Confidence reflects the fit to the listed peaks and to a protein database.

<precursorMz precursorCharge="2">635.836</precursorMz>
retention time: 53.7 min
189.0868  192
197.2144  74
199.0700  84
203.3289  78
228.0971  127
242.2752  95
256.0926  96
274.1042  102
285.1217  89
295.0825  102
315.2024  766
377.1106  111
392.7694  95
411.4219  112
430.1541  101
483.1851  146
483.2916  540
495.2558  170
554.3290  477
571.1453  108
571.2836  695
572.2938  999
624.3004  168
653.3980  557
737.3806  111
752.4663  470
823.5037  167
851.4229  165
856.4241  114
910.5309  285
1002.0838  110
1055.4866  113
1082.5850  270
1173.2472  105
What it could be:
  STGDSAVVAPAPAK - near certain, 99%
Mods: none
Chemical formula: C54H91N15O20
Theoretical neutral mass: 1269.6565 Da
Bond coverage: 8 of 13
Observed mass: 1269.657 Da
Order taken from the database: S1-T2, G3-D4, P10-A11, P12-K14
Explained peaks: 315.2024 (y3); 653.3980 (y7); 483.2916 (y5); 554.3290 (y6); 752.4663 (y8); 910.5309 (y10); 1082.5850 (y12); 189.0868 (b2); 823.5037 (y9); 228.0971 (b3-H2O); 274.1042 (internal TGD); 430.1541 (b5-H2O); 256.0926 (internal TGD-H2O)

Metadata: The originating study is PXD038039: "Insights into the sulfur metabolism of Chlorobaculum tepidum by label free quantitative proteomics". The specimen is from Chlorobaculum tepidum TLS. Experimental condition: material: whole cell lysate; time: 20 hours post incubation. The peptides result from digestion with trypsin. Spectra were acquired by HCD fragmentation.